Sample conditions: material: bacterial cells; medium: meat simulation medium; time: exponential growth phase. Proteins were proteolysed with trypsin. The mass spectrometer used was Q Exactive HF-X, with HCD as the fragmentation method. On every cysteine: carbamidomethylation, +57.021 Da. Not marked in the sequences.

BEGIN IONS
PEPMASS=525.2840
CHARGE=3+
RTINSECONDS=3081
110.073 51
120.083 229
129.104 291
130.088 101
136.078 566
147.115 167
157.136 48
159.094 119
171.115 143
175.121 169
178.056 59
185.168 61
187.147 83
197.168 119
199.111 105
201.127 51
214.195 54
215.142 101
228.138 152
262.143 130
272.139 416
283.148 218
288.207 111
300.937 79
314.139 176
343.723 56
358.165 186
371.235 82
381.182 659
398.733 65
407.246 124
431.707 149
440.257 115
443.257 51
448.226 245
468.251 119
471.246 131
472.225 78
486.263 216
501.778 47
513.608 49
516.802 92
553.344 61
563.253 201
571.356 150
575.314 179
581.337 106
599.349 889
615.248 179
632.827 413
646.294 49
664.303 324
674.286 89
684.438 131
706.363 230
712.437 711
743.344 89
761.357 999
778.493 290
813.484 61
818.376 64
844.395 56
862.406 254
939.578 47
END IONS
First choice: KIEDLITPTDWDK (prob. 99%)
Modified residues: none | Elemental formula: C71H112N16O24 | Calculated mass: 1572.8035 Da | Error: +16.9 ppm | Measured neutral mass: 1572.830 Da | Residues whose order the peaks leave open: K1-E3
Fragment ions: y6 = 761.357, b5 = 599.349, b6 = 712.437, y6(2+) = 381.182, y5 = 664.303, y1-18 = 129.104, y7 = 862.406, y3 = 448.226, b4 = 486.263, y4 = 563.253, internal IED = 358.165, internal PTDWD = 615.248, internal PTD = 314.139, y1 = 147.115, a5 = 571.356, y7(2+) = 431.707, internal TP-28 = 171.115, a6 = 684.438, y2 = 262.143, b7(2+) = 407.246, imm. W = 159.094, b4-18 = 468.251, b5-18 = 581.337, internal TP = 199.111, y1-17 = 130.088, internal IT = 215.142, y6-18 = 743.344, internal IT-28 = 187.147, b3 = 371.235, b7-17(2+) = 398.733, b7 = 813.484, y7-18 = 844.395, a2 = 214.195, internal DLIT = 443.257, y5-18 = 646.294